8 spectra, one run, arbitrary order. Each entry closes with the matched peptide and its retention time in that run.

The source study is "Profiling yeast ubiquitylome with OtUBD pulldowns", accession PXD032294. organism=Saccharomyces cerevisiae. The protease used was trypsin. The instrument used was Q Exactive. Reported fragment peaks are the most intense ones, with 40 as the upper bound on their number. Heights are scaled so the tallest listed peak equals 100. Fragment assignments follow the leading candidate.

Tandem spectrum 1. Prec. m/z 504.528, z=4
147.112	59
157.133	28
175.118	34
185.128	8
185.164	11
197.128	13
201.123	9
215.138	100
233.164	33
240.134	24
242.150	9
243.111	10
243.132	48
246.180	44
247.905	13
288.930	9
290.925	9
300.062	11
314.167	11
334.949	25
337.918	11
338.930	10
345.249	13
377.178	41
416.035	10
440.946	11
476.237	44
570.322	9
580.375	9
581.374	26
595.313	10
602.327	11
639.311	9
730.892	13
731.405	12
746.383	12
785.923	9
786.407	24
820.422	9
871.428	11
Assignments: 147.11 [y1] | 246.18 [y2] | 345.25 [y3] | 581.37 [y5] | 602.33 [y10^2+] | 730.89 [y12^2+] | 243.13 [b2] | 314.17 [b3] | 785.92 [y13-H2O^2+] | 215.14 [a2] | 157.13 [internal AL-CO] | 185.13 [internal AL] | 242.15 [internal LQ]
Suggested sequence: LEALQKELEDQHHVVVK
Assignment confidence: 0.99
tR = 79.6 min

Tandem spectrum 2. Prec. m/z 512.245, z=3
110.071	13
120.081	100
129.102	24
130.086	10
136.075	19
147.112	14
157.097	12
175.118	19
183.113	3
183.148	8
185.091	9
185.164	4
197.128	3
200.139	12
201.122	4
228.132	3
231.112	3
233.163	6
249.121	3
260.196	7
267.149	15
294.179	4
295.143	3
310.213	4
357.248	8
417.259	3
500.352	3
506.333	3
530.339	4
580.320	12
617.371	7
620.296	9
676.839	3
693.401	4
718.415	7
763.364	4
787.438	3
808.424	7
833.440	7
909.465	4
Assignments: 175.12 [y1] | 417.26 [y3] | 580.32 [y4] | 693.40 [y5] | 808.42 [y6] | 909.47 [y7] | 295.14 [b2] | 267.15 [a2] | 120.08 [F immonium] | 136.08 [Y immonium]
Suggested sequence: FFEDSTDLYNKR
Assignment confidence: 0.99
Likely co-fragmented peptide: SPLDGSFDTSNLKR (3+), giving 185.09 [b2] | 530.34 [y4] | 617.37 [y5] | 718.42 [y6] | 833.44 [y7]
tR = 82.5 min

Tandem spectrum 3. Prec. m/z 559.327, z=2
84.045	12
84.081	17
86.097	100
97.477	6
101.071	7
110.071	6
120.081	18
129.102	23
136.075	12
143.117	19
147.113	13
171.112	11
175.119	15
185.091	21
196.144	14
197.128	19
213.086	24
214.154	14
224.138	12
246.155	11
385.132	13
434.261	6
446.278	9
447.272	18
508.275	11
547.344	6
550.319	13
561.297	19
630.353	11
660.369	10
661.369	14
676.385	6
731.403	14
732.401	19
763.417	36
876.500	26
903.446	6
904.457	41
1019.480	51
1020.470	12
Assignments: 147.11 [y1] | 434.26 [y4] | 547.34 [y5] | 676.39 [y6] | 763.42 [y7] | 876.50 [y8] | 129.10 [y1-H2O] | 224.14 [b2-H2O] | 101.07 [a1] | 214.15 [a2] | 550.32 [precursor-H2O^2+] | 84.05 [E-H2O immonium] | 84.08 [K-NH3 immonium] | 86.10 [L/I immonium]
Suggested sequence: QLISEISSIK
Assignment confidence: 0.99
tR = 101.6 min

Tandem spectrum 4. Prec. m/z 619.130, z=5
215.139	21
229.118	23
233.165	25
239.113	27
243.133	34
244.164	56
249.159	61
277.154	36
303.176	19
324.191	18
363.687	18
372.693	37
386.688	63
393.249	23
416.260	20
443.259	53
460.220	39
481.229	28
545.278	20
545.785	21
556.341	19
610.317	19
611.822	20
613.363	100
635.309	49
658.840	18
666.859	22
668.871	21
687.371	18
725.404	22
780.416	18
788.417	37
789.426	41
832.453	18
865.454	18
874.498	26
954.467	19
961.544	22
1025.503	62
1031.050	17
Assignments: 393.25 [y3] | 961.54 [y8] | 610.32 [y10^2+] | 666.86 [y11^2+] | 788.42 [y13^2+] | 687.37 [y18^3+] | 239.11 [b2] | 635.31 [b6] | 386.69 [b7^2+] | 460.22 [b8^2+] | 545.28 [b10^2+] | 658.84 [b12^2+]
Suggested sequence: HTELPGHFIGLNTVDKLEESPLRDFVK
Assignment confidence: 0.99
tR = 142.8 min

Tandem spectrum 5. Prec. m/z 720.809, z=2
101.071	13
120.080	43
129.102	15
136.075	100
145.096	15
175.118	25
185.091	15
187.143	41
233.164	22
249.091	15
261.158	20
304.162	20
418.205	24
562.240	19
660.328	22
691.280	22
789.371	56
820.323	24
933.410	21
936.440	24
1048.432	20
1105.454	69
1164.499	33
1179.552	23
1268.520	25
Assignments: 175.12 [y1] | 304.16 [y2] | 562.24 [y4] | 691.28 [y5] | 820.32 [y6] | 933.41 [y7] | 1048.43 [y8] | 1105.45 [y9] | 1268.52 [y10] | 145.10 [a2] | 136.08 [Y immonium]
Suggested sequence: ATYGDLEEEEER
Assignment confidence: 0.99
tR = 61.7 min

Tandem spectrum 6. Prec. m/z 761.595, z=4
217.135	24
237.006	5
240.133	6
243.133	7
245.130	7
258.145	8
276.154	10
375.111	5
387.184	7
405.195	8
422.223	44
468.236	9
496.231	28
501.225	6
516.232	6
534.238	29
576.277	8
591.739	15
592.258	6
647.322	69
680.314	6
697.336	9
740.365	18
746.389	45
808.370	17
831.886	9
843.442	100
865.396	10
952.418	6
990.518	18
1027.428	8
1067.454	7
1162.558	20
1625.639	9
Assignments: 276.15 [y2] | 405.20 [y3] | 534.24 [y4] | 647.32 [y5] | 746.39 [y6] | 843.44 [y7] | 422.22 [y7^2+] | 990.52 [y8] | 1162.56 [y10] | 831.89 [y14^2+] | 245.13 [b2] | 496.23 [b4] | 680.31 [b6] | 808.37 [b7] | 865.40 [b8] | 952.42 [b9] | 1067.45 [b10] | 591.74 [b11^2+] | 1625.64 [b15] | 1027.43 [b19^2+] | 258.15 [y2-H2O] | 387.18 [y3-H2O] | 516.23 [y4-H2O] | 217.14 [a2] | 468.24 [a4] | 243.13 [internal IE] | 375.11 [internal GSDD] | 501.23 [internal QDEK] | 697.34 [internal PVIEEE]
Suggested sequence: MLNHPSQGSDDAQDEKQGDFPVIEEEK
Assignment confidence: 0.99
tR = 82.1 min

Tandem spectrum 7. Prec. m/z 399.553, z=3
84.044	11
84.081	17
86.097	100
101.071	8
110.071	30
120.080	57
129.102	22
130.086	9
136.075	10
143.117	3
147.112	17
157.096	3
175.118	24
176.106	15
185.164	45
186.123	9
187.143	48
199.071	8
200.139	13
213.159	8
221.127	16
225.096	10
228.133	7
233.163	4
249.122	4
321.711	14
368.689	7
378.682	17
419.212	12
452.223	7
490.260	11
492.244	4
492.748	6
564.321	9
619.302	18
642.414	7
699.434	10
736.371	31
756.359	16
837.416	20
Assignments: 175.12 [y1] | 564.32 [y4] | 736.37 [y6] | 368.69 [y6^2+] | 837.42 [y7] | 419.21 [y7^2+] | 492.75 [y8^2+] | 213.16 [b2] | 185.16 [a2] | 221.13 [internal FT-CO] | 249.12 [internal FT] | 84.08 [K-NH3 immonium] | 86.10 [L/I immonium] | 120.08 [F immonium]
Suggested sequence: VIFTGDNFKR
Assignment confidence: 0.99
tR = 72.2 min

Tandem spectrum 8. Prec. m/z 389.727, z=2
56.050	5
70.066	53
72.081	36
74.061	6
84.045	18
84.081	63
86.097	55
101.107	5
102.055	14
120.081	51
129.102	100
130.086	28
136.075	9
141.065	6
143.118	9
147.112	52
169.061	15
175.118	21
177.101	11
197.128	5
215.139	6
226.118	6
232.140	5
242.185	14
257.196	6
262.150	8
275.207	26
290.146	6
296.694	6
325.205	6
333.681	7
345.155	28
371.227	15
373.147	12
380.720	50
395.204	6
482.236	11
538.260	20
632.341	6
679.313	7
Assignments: 147.11 [y1] | 275.21 [y2] | 296.69 [y5^2+] | 325.21 [y6^2+] | 632.34 [b6] | 129.10 [y1-H2O] | 130.09 [y1-NH3] | 257.20 [y2-H2O] | 169.06 [b2-H2O] | 373.15 [b4-H2O] | 102.06 [a1] | 380.72 [precursor-H2O^2+] | 84.05 [E-H2O immonium] | 84.08 [K-NH3 immonium] | 86.10 [L/I immonium] | 101.11 [K immonium] | 120.08 [F immonium]
Suggested sequence: EGGFLKK
Assignment confidence: 0.95
tR = 34.5 min